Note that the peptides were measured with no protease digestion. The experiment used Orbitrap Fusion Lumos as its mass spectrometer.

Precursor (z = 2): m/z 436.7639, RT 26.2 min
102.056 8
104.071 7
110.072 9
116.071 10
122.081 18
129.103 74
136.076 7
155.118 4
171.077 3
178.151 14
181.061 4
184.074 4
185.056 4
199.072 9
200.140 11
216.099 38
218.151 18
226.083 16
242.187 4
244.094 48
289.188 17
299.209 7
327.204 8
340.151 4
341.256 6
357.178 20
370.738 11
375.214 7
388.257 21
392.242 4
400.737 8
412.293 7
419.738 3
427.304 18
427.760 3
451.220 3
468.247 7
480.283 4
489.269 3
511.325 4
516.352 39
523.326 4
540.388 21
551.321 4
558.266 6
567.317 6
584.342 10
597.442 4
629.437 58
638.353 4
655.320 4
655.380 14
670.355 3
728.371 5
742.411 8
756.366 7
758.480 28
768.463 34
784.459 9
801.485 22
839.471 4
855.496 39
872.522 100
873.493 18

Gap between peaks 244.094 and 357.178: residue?
Taking the difference yields 113.084, in agreement with leucine or isoleucine (L/I), residue mass 113.084.

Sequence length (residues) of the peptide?
Its length is 8 residues.

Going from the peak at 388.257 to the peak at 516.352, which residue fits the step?
A residue mass of 128.095, that of lysine (K), matches the observed gap of 128.095.

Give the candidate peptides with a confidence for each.
NEIKVAKA
Assignment confidence: firm

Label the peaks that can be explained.
218.151	y2
289.188	y3
388.257	y4
516.352	y5
629.437	y6
758.480	y7
244.094	b2
357.178	b3
584.342	b5
655.380	b6
392.242	b7^2
200.140	y2-18
370.738	y7-18^2
226.083	b2-18
340.151	b3-17
468.247	b4-17
567.317	b5-17
638.353	b6-17
216.099	a2
427.760	precursor-18^2
872.522	precursor
299.209	int KVA
341.256	int IKV
412.293	int IKVA
427.304	int KVAK
102.056	E immonium

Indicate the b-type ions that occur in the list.
b2, b3, b5, b6 and b7.

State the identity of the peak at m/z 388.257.
What appears at m/z 388.257 is y4, namely the last 4 residues (VAKA), charge 1+.